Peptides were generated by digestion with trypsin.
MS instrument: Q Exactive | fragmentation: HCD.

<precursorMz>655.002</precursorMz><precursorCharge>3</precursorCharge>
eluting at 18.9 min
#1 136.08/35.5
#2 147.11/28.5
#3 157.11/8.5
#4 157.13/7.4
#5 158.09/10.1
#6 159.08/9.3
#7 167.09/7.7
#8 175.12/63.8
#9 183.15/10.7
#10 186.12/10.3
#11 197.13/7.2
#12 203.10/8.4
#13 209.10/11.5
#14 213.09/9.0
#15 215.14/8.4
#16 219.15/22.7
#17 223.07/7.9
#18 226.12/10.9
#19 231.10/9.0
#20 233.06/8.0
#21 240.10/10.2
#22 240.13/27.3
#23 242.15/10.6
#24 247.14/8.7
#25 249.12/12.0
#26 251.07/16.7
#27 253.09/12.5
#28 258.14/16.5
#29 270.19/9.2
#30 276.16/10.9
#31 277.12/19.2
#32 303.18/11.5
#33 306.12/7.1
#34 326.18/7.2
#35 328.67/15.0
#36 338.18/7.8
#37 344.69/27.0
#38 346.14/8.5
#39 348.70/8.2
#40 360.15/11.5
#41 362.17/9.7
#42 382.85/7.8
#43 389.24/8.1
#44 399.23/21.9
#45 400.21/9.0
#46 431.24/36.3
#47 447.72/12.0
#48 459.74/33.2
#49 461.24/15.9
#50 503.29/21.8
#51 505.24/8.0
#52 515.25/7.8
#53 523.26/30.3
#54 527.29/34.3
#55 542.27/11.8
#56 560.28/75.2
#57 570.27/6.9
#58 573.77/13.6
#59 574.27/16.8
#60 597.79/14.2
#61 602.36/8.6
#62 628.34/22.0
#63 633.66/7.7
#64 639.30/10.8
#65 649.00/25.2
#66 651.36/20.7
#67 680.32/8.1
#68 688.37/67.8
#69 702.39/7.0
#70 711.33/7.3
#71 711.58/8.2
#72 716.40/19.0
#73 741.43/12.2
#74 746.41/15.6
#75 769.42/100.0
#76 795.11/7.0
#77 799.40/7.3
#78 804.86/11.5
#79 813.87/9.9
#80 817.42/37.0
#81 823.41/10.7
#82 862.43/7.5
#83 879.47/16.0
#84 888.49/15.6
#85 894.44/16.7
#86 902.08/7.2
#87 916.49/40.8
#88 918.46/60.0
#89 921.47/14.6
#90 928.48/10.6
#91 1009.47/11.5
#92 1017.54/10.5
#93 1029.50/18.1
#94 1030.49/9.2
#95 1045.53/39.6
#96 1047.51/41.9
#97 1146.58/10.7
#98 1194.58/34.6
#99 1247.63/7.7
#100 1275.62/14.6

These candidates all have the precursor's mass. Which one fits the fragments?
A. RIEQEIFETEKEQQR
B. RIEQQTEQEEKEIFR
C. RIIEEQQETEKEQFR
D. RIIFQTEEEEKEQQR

Answer A: RIEQEIFETEKEQQR. How many b and y ions does each candidate match? 21 for A, 4 for B, 5 for C and 12 for D.

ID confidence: almost certain, 99%
Fragment annotation:
mz,ion
157.11,y1-18
158.09,y1-17
175.12,y1
203.10,int(ET-28)
213.09,int(ET-18)
231.10,int(ET)
240.13,int(EK-18)
249.12,int(FE-28)
258.14,int(EK)
270.19,b2
277.12,int(FE)
303.18,y2
328.67,b5^2
344.69,y5^2
399.23,b3
400.21,y6-18^2
431.24,y3
459.74,y7^2
515.25,y8-18^2
527.29,b4
542.27,y4-18
560.28,y4
597.79,y9^2
639.30,b5-17
649.00,precursor-18^3
688.37,y5
741.43,a6
769.42,b6
799.40,y6-18
817.42,y6
888.49,a7
916.49,b7
918.46,y7
1017.54,a8
1029.50,y8-18
1030.49,y8-17
1045.53,b8
1047.51,y8
1146.58,b9
1194.58,y9
1247.63,a10
1275.62,b10